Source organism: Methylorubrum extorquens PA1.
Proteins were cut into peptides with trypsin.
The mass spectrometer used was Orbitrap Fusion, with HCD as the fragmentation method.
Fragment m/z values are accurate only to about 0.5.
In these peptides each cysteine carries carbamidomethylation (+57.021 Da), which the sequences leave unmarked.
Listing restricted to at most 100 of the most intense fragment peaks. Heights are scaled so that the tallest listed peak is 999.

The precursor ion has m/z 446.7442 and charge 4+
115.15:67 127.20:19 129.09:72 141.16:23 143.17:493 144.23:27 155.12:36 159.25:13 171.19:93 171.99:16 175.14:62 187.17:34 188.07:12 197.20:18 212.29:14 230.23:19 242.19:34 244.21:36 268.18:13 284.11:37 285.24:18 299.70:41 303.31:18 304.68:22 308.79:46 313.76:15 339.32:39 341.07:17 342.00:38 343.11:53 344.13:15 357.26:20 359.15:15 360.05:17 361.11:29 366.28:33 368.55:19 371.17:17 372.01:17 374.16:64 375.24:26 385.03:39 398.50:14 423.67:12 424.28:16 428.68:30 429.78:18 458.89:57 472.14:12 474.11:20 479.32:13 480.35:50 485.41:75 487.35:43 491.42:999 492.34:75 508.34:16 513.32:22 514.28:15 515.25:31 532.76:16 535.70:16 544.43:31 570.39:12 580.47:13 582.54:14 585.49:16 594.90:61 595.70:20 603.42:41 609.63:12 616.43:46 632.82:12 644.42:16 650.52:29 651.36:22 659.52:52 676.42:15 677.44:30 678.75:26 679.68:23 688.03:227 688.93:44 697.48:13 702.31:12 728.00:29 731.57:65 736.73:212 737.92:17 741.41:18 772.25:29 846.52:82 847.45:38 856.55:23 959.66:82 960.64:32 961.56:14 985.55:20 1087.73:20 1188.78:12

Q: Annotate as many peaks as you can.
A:
175.14,y1+ +R
487.35,y4+ +LAK
244.21,y4++
616.43,y5+ +E
308.79,y5++
731.57,y6+ +D
366.28,y6++
846.52,y7+ +D
959.66,y8+ +I
480.35,y8++
1087.73,y9+ +K
544.43,y9++
594.90,y10++ +T
659.52,y11++ +E
688.03,y12++ +G
736.73,y13++ +P
491.42,y13+++
171.19,b2+ +AV
242.19,b3+ +A
143.17,a2+
847.45,y7+ isotope
960.64,y8+ isotope

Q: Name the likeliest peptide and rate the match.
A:
- AVAAPGETKIDDELAKR | 99%

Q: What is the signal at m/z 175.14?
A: m/z 175.14, ion y1+, the last residue (R), charge 1+.